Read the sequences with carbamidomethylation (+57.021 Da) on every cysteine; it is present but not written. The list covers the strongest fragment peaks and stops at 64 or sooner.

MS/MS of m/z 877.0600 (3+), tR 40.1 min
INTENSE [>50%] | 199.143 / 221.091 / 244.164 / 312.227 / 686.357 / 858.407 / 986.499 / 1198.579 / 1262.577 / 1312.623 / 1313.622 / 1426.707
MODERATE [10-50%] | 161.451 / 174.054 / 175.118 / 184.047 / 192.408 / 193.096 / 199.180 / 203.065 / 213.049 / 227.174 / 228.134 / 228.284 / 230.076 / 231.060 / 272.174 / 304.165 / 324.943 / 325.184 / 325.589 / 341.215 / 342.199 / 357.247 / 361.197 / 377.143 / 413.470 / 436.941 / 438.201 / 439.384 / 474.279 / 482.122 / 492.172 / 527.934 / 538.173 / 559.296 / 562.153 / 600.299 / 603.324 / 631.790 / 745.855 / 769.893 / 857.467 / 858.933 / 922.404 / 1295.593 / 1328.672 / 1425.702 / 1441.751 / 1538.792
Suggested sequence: YGSDDNFDIIINPDKGDM[+15.9949]EIWR
Estimated confidence: 90%
Monoisotopic mass: 2628.1802 Da | Error: -8.4 ppm | Explained intensity: 43% | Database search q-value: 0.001 | Observed mass: 2628.158 Da | Residues the ladder does not order: Y1-G2, S3-D5, N6-N12, P13-K15, G16-M18
Fragment matches:
  175.118 y1
  193.096 a2
  221.091 b2
  361.197 y2
  474.279 y3
  538.173 b5
  603.324 y4
  631.790 y10^2+
  686.357 y5-64
  858.407 y7-64
  922.404 y7
  986.499 y8-64
  1198.579 y10-64
  1262.577 y10
  1312.623 y11-64
  1313.622 y11-64 isotope
  1425.702 y12-64
  1538.792 y13-64

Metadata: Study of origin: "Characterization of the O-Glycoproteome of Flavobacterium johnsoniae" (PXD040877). Sample species: Flavobacterium johnsoniae UW101. Recorded for this sample: strain: UW101; material: soluble fraction; extract: SDS-PAGE gel bands, trypsin digest. Protease used: trypsin. Instrument for these spectra: Orbitrap Fusion Lumos.